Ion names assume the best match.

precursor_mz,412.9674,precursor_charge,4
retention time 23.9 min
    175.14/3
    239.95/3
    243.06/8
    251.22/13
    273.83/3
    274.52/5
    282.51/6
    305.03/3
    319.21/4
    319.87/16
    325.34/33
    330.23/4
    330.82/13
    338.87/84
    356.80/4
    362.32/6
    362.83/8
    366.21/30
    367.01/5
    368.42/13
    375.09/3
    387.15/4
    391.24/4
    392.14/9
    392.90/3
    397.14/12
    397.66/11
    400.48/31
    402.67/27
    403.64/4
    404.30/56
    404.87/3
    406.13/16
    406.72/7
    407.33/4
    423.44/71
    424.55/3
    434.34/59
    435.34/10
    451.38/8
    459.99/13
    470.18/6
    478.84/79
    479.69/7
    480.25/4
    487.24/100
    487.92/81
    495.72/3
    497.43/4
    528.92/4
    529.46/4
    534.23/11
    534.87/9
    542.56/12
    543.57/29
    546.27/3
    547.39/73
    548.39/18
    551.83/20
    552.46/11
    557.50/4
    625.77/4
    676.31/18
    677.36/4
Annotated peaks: y1+ (175.14), y4+ (546.27), y5++ (330.82), y6++ (366.21), y7++ (423.44), y8++ (487.24), y8+++ (325.34), y9++ (551.83), y9+++ (368.42), b1+ (434.34), b2+ (547.39), b3+ (676.31), b5++ (459.99), y3-NH3+ (392.14), y10+++ or a1+ (406.13), b1+ isotope (435.34), b2+ isotope (548.39), b3+ isotope (677.36)
Plausible peptides:
1. [TMTpro]-ELEQNANHPHR (0.99)
Monoisotopic mass: 1647.8402 Da
Error: +0.2 ppm
Share of listed intensity explained: 45%
Protein's organism: Mus musculus

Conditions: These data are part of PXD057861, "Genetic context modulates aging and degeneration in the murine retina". The sample was prepared from Mus musculus. Protease used: trypsin. Note that the data were acquired on Orbitrap Eclipse with CID fragmentation. Fragment tolerance: 0.5 m/z.